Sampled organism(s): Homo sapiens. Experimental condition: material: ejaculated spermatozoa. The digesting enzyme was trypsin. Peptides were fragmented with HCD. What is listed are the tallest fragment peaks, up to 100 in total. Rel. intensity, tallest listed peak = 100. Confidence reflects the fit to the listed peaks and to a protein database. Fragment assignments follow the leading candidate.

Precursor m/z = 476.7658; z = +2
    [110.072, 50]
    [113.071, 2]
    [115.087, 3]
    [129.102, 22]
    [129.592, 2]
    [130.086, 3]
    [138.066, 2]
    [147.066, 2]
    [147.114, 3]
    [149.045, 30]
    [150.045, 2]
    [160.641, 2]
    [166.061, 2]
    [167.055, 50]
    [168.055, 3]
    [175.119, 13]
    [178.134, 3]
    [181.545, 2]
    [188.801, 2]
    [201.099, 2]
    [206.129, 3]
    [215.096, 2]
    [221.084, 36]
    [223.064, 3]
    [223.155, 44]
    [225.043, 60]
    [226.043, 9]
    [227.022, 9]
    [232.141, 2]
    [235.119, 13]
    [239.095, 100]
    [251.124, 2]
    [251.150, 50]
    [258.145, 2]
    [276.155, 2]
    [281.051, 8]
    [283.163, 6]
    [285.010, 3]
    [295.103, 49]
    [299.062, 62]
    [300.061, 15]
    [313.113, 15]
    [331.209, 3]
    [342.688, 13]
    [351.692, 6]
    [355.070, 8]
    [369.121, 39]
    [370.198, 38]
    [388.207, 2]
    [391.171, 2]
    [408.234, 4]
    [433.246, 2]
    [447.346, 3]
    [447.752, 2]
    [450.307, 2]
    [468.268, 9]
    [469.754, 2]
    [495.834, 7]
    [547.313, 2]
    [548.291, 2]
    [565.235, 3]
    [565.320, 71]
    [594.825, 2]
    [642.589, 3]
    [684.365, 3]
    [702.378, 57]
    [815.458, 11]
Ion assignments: 175.12 y1, 232.14 y2, 331.21 y3, 468.27 y4, 565.32 y5, 283.16 y5(2+), 702.38 y6, 351.69 y6(2+), 815.46 y7, 408.23 y7(2+), 251.15 b2, 388.21 b3, 548.29 y5-NH3, 370.20 b3-H2O, 223.16 a2, 110.07 immonium H
Sequences that fit:
#1 HLHPHVGR | 99%
Modified residues: none; Chemical formula: C42H65N17O9; Monoisotopic mass: 951.5151 Da; Precursor mass error: +2.0 ppm; Organism: Homo sapiens; Precursor neutral mass: 951.517 Da